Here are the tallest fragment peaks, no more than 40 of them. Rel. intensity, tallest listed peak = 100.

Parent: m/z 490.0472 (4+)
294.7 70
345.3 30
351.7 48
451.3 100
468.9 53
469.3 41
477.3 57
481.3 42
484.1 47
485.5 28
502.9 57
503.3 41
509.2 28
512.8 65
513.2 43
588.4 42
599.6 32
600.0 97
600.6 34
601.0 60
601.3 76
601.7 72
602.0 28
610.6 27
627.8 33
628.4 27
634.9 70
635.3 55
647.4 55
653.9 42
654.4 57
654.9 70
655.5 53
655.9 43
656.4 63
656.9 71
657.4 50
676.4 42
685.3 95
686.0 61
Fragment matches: 451.3 [y1+] | 685.3 [b7++] | 634.9 [b6++] | 512.8 [b4++] | 502.9 [y6++] | 588.4 [y2+] | 345.3 [y3++] | 485.5 [prec-H2O++++] | 610.6 [y8++]
Putative peptide: [TMTpro]-K[TMTpro]SEAPFTHK[TMTpro]
How sure: 99%
PTMs: a TMTpro tag on the N-terminus, a TMTpro tag on K1 and a TMTpro tag on K9
Calculated monoisotopic mass: 1956.1614 Da
Mass error: -0.9 ppm
Explained intensity: 24%
Bond coverage: 6 of 8
Protein match: Nexilin (NEXN, Q0ZGT2)
Species: Homo sapiens
Stretches of unproven order: S2-E3, P5-F6

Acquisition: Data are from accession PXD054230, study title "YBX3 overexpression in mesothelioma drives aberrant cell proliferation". The biological material was derived from Homo sapiens. Conditions of this sample: material: cultured cells; mixed conditions: mesothelioma patient-derived cell lines 7T, 8T, 13T and healthy primary control cells. Proteins were cut into peptides with trypsin. Mass spectrometer: Orbitrap Fusion Lumos. Fragmentation method: CID. The fragment scans are low resolution (about ±0.5 m/z).